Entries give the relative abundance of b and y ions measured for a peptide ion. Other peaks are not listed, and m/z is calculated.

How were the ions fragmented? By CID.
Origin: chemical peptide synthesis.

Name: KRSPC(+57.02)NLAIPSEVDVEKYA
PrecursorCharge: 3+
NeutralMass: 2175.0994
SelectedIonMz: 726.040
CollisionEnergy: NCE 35
x: [520.787, 1136.547, 962.501, 568.777, 1040.567, 1137.620, 464.245, 898.454, 569.313, 784.398, 428.727, 717.380, 927.483, 677.351, 625.319, 1024.510, 833.933, 856.446, 1249.631, 253.118, 609.324, 1039.494, 381.213, 510.256, 823.420, 469.288, 476.735, 743.362, 902.943, 952.462, 372.235, 629.319, 660.838, 1044.033, 285.203, 412.213, 1320.668]
rel_int: [100, 76, 49, 40, 39, 36, 29, 28, 20, 12, 11, 10, 10, 9, 8, 8, 7, 7, 7, 5, 5, 5, 4, 4, 4, 3, 3, 3, 3, 3, 2, 2, 2, 2, 1, 1, 1]
ann: ["b9^2", "y10", "b17^2", "y10^2", "b9", "b10", "b8^2", "b16^2", "b10^2", "b14^2", "b7^2", "y13^2", "b8", "b12^2", "y11^2", "y18^2", "b15^2", "b7", "y11", "y2", "y5", "y9", "y3", "y4", "y7", "b4", "y8^2", "b6", "y16^2", "y8", "b3", "b5", "y12^2", "b18^2", "b2", "y7^2", "y12"]

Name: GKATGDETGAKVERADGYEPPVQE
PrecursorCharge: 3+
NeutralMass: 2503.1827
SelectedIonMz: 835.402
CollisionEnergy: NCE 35
x: [968.456, 1115.569, 569.293, 793.892, 903.935, 1160.040, 1179.072, 817.369, 698.336, 1124.522, 736.379, 808.899, 918.420, 1016.501, 700.860, 987.974, 1073.998, 276.119, 923.453, 1045.487, 1065.509, 472.240, 530.257, 1033.447, 659.299, 760.347, 861.399, 872.929, 888.406]
rel_int: [100, 70, 32, 20, 20, 14, 11, 9, 8, 7, 6, 5, 5, 5, 4, 4, 4, 3, 3, 3, 3, 2, 2, 2, 1, 1, 1, 1, 1]
ann: ["b19^2", "b12", "y5", "b16^2", "b18^2", "y22^2", "b23^2", "b9", "y6", "y21^2", "b15^2", "y14^2", "y8", "b11", "b14^2", "y18^2", "y20^2", "y2", "y17^2", "y19^2", "b21^2", "y4", "b6", "y9", "b7", "b8", "y7", "y16^2", "b10"]

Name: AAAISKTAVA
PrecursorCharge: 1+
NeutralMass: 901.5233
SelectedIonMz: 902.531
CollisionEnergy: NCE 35
x: [813.483, 714.414, 643.377, 542.330, 576.335, 414.235, 327.203, 489.303, 689.419, 760.456]
rel_int: [100, 30, 13, 7, 4, 3, 2, 2, 1, 1]
ann: ["b9", "b8", "b7", "b6", "y6", "b5", "b4", "y5", "y7", "y8"]

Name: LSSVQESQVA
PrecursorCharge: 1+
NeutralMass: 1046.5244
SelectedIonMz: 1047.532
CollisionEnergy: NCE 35
x: [958.484, 859.416, 644.325, 661.315, 731.357, 847.416, 515.282, 760.384]
rel_int: [100, 30, 6, 5, 5, 3, 2, 1]
ann: ["b9", "b8", "b6", "y6", "b7", "y8", "b5", "y7"]

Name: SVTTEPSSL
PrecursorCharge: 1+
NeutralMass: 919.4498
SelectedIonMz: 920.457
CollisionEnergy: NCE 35
x: [403.219, 734.357, 789.362, 518.246, 633.309, 532.261, 702.330, 615.298]
rel_int: [100, 18, 18, 12, 8, 7, 4, 3]
ann: ["y4", "y7", "b8", "b5", "y6", "y5", "b7", "b6"]

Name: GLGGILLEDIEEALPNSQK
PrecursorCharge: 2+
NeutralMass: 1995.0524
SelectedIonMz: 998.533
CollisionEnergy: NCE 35
x: [573.299, 1423.768, 981.562, 686.383, 1310.684, 757.420, 1372.659, 1243.616, 886.463, 1015.505, 868.477, 1239.647, 1110.604, 753.451, 1485.743, 884.970, 1598.827, 913.481, 1128.589, 511.324, 624.408, 362.203, 799.917, 398.240, 622.312, 856.459, 1849.954, 476.246, 508.256, 1634.864]
rel_int: [100, 66, 31, 29, 24, 20, 17, 16, 14, 14, 12, 11, 9, 8, 8, 7, 7, 6, 6, 5, 5, 4, 4, 3, 3, 3, 3, 2, 1, 1]
ann: ["y5", "b14", "b10", "y6", "b13", "y7", "y12", "y11", "y8", "y9", "b9", "b12", "b11", "b8", "y13", "y16^2", "y14", "y17^2", "y10", "b6", "b7", "y3", "y14^2", "b5", "y11^2", "y15^2", "b18", "y4", "y9^2", "b16"]

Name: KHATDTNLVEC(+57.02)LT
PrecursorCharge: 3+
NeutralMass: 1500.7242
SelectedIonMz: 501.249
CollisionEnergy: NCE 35
x: [691.840, 635.298, 654.321, 441.227, 490.762, 384.685, 768.363, 327.664, 555.283, 621.291, 881.448, 522.223, 553.273]
rel_int: [100, 22, 17, 16, 12, 8, 4, 2, 2, 2, 2, 1, 1]
ann: ["b12^2", "b11^2", "b6", "b8^2", "b9^2", "b7^2", "b7", "b6^2", "b10^2", "y5", "b8", "y4", "b5"]

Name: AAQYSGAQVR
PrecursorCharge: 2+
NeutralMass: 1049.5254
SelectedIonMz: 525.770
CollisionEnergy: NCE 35
x: [780.400, 617.337, 454.733, 530.305, 434.203, 402.246, 271.140, 473.283, 274.187, 876.421, 777.353, 490.251, 649.294, 175.119, 578.257, 908.458, 309.172]
rel_int: [100, 78, 75, 50, 29, 24, 23, 18, 17, 15, 14, 11, 11, 9, 8, 5, 3]
ann: ["y7", "y6", "y8^2", "y5", "b4", "y3", "b3", "y4", "y2", "b9", "b8", "y9^2", "b7", "y1", "b6", "y8", "y6^2"]

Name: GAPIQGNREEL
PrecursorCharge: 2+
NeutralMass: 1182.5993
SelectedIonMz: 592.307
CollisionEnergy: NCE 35
x: [526.760, 528.278, 717.353, 462.238, 845.411, 923.469, 226.119, 467.261, 546.288, 563.796, 794.427, 339.203, 397.717, 660.331]
rel_int: [100, 85, 35, 15, 15, 15, 8, 8, 8, 8, 8, 4, 4, 4]
ann: ["b10^2", "y9^2", "y6", "b9^2", "y7", "b9", "b3", "b5", "y4", "y10^2", "b8", "b4", "b8^2", "y5"]

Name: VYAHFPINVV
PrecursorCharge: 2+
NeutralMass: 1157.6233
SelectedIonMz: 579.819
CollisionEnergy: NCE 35
x: [521.279, 471.745, 942.483, 828.440, 217.155, 541.334, 618.303, 1041.552, 530.285, 896.499, 331.198]
rel_int: [100, 40, 14, 7, 3, 3, 3, 3, 2, 2, 1]
ann: ["b9^2", "b8^2", "b8", "b7", "y2", "y5", "b5", "b9", "y9^2", "y8", "y3"]

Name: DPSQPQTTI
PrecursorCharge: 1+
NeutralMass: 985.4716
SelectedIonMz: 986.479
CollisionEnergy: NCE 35
x: [559.309, 855.384, 754.337, 428.178, 653.289, 687.367, 871.452, 525.230, 774.399]
rel_int: [100, 45, 23, 9, 8, 6, 3, 2, 2]
ann: ["y5", "b8", "b7", "b4", "b6", "y6", "y8", "b5", "y7"]

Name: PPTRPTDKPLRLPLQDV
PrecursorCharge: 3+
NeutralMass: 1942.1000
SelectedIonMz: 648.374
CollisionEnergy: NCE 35
x: [856.004, 630.365, 571.309, 589.866, 923.531, 791.975, 913.518, 383.198, 447.246, 765.389, 686.907, 893.484, 1050.631, 233.113, 525.819, 552.314, 875.005, 549.314, 684.393, 1178.726, 361.172, 840.494, 452.262, 474.256, 495.772, 735.433, 824.481, 953.578]
rel_int: [100, 72, 66, 52, 48, 44, 34, 24, 24, 20, 18, 14, 14, 8, 8, 8, 8, 6, 6, 6, 4, 4, 2, 2, 2, 2, 2, 2]
ann: ["b15^2", "b11^2", "y5", "y10^2", "y16^2", "b14^2", "b16^2", "b7^2", "b8^2", "b7", "b12^2", "b8", "y9", "y2", "y9^2", "b10^2", "y15^2", "b5", "y6", "y10", "y3", "y7", "b4", "y4", "b9^2", "b13^2", "y14^2", "y8"]

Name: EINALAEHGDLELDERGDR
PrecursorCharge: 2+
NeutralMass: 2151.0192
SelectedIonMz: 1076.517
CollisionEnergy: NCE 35
x: [1050.485, 1520.723, 1011.996, 1102.549, 1977.915, 632.311, 706.332, 1292.612, 989.465, 860.422, 878.437, 1274.597, 1411.656, 1649.765, 862.914, 955.454, 1163.569, 1405.696, 741.378, 806.372, 898.432, 935.458, 347.167, 428.214, 468.233, 503.268, 612.335, 770.853, 825.386, 1805.866, 747.338, 931.948]
rel_int: [100, 87, 44, 44, 37, 35, 30, 22, 15, 13, 13, 13, 13, 9, 7, 7, 7, 7, 6, 6, 6, 6, 4, 4, 4, 4, 4, 4, 4, 4, 2, 2]
ann: ["b10", "b14", "y18^2", "y9", "b18", "y5", "y12^2", "b12", "y8", "y7", "b8", "y11", "y12", "b15", "y15^2", "y17^2", "b11", "b13", "b7", "y14^2", "y16^2", "b9", "y3", "b4", "b9^2", "y4", "b6", "y13^2", "b15^2", "b16", "y6", "b17^2"]

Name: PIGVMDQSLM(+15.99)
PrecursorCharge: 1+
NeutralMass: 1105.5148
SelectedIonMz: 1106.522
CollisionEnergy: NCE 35
x: [941.476, 613.301, 741.360, 896.385, 828.392, 498.274, 740.295, 609.255, 367.234, 839.364, 494.228, 366.169, 1009.469]
rel_int: [100, 80, 64, 51, 34, 25, 20, 17, 15, 11, 8, 5, 5]
ann: ["b9", "b6", "b7", "y8", "b8", "b5", "y6", "y5", "b4", "y7", "y4", "y3", "y9"]